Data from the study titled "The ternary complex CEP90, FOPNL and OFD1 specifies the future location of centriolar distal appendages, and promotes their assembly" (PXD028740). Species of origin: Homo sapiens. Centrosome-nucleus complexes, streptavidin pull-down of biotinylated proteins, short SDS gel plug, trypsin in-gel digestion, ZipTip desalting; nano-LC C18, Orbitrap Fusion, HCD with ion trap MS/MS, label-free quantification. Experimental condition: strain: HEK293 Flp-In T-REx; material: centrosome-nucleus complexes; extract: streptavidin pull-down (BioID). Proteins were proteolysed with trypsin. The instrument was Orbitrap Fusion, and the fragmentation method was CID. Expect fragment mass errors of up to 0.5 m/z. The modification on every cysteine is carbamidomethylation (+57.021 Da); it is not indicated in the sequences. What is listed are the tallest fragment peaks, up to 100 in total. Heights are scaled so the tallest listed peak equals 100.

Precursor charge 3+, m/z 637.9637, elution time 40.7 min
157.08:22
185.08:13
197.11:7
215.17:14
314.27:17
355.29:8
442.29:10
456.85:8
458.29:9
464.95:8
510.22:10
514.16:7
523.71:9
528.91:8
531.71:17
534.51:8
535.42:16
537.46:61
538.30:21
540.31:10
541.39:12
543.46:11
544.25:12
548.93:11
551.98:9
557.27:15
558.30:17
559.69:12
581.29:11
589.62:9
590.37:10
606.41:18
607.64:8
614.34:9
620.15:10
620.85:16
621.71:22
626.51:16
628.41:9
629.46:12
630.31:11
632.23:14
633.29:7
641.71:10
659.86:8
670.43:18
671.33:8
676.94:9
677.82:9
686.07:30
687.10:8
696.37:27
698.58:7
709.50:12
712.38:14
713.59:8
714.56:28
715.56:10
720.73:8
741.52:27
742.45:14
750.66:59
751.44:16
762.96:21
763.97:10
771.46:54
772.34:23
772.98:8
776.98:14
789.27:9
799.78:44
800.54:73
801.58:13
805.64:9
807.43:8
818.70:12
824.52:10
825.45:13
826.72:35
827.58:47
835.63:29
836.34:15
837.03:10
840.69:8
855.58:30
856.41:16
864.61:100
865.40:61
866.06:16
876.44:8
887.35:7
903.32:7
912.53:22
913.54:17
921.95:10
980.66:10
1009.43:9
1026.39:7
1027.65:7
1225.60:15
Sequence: KALEVEESNSEDEASFK
Confidence: 0.99
PTMs: none
Chemical formula: C80H126N20O34
Matched intensity: 19%
Backbone bonds with an ion: 10 of 16
Protein match: Protein ENL (MLLT1, Q03111)
Protein's organism: Homo sapiens
Ion assignments:
442.29	b4+
456.85	y8++
514.16	y9++
541.39	b5+
544.25	b10++
557.27	y10++
581.29	y5+
632.23	precursor-H2O+++
670.43	b6+
671.33	b6+ isotope
696.37	y6+
771.46	a7+
800.54	y14++
807.43	y7-H2O+
825.45	y7+
912.53	y8+
1026.39	y9+